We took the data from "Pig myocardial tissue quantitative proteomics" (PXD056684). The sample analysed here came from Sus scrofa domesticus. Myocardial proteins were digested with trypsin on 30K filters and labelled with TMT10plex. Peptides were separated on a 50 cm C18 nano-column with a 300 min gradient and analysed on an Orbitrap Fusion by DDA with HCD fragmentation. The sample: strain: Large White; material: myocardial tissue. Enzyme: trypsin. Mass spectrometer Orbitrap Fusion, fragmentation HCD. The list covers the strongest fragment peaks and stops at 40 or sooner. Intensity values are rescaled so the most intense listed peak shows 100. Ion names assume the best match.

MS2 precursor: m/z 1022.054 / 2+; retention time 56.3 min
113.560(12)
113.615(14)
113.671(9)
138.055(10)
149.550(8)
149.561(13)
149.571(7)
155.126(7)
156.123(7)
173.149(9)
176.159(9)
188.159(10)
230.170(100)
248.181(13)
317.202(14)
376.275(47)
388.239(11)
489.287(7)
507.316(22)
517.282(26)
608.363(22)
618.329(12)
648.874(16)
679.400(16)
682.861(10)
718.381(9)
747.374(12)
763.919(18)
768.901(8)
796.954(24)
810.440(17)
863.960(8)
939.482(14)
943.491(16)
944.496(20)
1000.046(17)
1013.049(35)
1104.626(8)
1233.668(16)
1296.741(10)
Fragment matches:
mz,ion
376.28,y1
507.32,y2
608.36,y3
679.40,y4
810.44,y5
939.48,y6
1296.74,y7
648.87,y7^2
763.92,y9^2
863.96,y11^2
317.20,b1
388.24,b2
517.28,b3
618.33,b4
747.37,b5
1104.63,b6
1233.67,b7
682.86,b8^2
718.38,b9^2
768.90,b10^2
489.29,a3
1013.05,precursor-H2O^2
230.17,cleaved tag
Top hit: [TMT6plex]-SAETEK[TMT6plex]EMATMK[TMT6plex]
Certainty: 0.99
Modifications: a TMT 6/10/11-plex tag on the N-terminus, a TMT 6/10/11-plex tag on K6 and a TMT 6/10/11-plex tag on K12
Chemical formula: C78[13C]12H154N17[15N]3O28S2
Calculated mass: 2042.0996 Da
Backbone bonds with an ion: 11 of 11
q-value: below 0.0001
Observed mass: 2042.093 Da
Residues whose order the peaks leave open: none